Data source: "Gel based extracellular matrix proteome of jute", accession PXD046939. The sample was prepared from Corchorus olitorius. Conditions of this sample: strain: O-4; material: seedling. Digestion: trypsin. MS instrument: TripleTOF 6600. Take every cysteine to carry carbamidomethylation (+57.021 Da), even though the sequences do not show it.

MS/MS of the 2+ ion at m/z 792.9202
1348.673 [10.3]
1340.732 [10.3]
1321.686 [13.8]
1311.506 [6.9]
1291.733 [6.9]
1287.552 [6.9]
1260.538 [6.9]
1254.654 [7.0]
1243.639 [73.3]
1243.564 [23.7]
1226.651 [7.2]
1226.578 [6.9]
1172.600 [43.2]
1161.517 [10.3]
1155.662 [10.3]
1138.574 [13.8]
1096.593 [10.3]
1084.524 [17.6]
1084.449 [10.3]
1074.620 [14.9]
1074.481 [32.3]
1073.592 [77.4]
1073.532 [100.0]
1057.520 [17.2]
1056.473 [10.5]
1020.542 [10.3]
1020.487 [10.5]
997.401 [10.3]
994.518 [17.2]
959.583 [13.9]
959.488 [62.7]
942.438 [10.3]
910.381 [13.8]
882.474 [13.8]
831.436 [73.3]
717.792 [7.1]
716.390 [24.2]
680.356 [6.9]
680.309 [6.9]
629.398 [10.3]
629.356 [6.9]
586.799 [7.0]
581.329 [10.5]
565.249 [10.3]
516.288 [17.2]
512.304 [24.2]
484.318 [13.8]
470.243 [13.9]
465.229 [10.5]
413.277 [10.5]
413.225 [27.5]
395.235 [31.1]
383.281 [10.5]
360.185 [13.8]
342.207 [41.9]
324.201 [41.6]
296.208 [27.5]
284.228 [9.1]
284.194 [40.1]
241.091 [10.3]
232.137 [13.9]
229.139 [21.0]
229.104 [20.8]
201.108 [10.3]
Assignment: EVIAVNQDSLGVQGR [99%]
Modified residues: none | Elemental formula: C66H113N21O24 | Calculated mass: 1583.8267 Da | Error: -0.6 ppm | Intensity explained: 53% | Cleavages seen: 10 of 14 | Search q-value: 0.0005 | From protein: Alpha-galactosidase (COLO4_19447, A0A1R3J586) | Location: 359-373 | Taxon: Corchorus olitorius | Precursor neutral mass: 1583.826 Da | Stretches of unproven order: E1-I3, G11-V12, G14-R15
Labelled peaks:
- 232.137: y2+
- 360.185: y3+
- 516.288: y5+
- 629.356: y6+
- 716.390: y7+
- 831.436: y8+
- 959.488: y9+
- 1073.532: y10+
- 1172.600: y11+
- 586.799: y11++
- 1243.639: y12+
- 342.207: b3+
- 413.225: b4+
- 512.304: b5+
- 942.438: y9-NH3+
- 1056.473: y10-NH3+
- 1226.578: y12-NH3+
- 324.201: b3-H2O+
- 395.235: b4-H2O+
- 484.318: a5+
- 284.194: int(VIA)